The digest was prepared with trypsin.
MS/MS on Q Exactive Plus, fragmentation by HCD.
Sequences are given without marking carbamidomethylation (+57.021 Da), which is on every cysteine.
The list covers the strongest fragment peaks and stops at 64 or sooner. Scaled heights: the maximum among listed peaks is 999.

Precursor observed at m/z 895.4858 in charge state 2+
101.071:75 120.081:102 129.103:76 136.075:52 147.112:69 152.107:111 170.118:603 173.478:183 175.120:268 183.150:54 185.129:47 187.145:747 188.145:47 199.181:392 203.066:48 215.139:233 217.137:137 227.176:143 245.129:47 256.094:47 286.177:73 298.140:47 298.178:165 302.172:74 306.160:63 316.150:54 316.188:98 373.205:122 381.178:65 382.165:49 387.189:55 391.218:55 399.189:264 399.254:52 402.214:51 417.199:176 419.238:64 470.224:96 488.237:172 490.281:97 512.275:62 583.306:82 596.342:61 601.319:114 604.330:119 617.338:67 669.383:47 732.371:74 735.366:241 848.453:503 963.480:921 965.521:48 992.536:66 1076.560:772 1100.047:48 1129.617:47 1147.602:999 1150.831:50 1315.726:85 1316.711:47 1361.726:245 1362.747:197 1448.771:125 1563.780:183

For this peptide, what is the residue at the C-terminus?
R = arginine.

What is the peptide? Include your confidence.
ILDSK[hydroxyisobutyryl]AIDLMNALMR 0.90

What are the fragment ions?
175.12 is y1+, 185.13 is int. AI, 199.18 is a2+, 203.07 is int. DS, 227.18 is b2+, 286.18 is int. K[hydroxyisobutyryl]A, 298.14 is int. LDS-H2O, 302.17 is int. SK[hydroxyisobutyryl], 306.16 is y2+, 316.15 is int. LDS, 399.19 is int. DSK[hydroxyisobutyryl]-H2O, 402.21 is y3-NH3+, 417.20 is int. DSK[hydroxyisobutyryl], 488.24 is int. DSK[hydroxyisobutyryl]A, 490.28 is y4+, 604.33 is y5+, 735.37 is y6+, 848.45 is y7+, 963.48 is y8+, 1076.56 is y9+, 1147.60 is y10+, 1361.73 is y11+, 1448.77 is y12+, 1563.78 is y13+

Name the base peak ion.
Peak m/z 1147.602 -> y10+: the last 10 residues (AIDLMNALMR), charge 1+.

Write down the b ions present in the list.
b2.